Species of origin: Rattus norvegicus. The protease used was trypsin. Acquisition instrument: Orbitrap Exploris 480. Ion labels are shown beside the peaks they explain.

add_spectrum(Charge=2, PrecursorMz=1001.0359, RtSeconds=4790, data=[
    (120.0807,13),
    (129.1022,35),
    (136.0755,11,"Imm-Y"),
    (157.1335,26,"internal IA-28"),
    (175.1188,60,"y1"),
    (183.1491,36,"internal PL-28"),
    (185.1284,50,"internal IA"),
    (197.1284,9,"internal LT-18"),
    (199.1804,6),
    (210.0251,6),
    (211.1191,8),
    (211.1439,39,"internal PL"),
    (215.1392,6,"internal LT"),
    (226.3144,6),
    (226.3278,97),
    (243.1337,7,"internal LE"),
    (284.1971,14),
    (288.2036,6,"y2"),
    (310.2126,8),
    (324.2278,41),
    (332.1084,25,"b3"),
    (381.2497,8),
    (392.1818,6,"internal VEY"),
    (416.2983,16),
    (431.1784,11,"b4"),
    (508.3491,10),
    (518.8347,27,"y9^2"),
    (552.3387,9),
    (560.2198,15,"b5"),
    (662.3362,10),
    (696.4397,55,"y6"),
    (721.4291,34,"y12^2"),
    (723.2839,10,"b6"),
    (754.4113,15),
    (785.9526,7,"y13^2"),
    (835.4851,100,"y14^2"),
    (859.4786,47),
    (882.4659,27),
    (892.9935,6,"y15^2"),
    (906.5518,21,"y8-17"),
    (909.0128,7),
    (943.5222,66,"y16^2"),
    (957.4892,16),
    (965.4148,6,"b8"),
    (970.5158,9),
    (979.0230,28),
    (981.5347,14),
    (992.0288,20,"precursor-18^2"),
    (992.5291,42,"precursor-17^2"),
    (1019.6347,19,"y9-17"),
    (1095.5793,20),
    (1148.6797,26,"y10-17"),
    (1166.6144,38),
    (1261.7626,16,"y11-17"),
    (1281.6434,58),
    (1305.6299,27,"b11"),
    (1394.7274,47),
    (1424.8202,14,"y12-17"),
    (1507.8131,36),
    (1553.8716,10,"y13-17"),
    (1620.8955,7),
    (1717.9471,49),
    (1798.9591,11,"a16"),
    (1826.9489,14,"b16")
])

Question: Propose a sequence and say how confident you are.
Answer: DTDVEYLEIARPPLTLR
Match confidence: 99%

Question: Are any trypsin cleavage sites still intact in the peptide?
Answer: It has none.

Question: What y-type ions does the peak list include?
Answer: y1, y2, y6, y9, y12, y13, y14, y15 and y16.

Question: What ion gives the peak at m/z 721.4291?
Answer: m/z 721.4291, ion y12^2, the last 12 residues (YLEIARPPLTLR), charge 2+.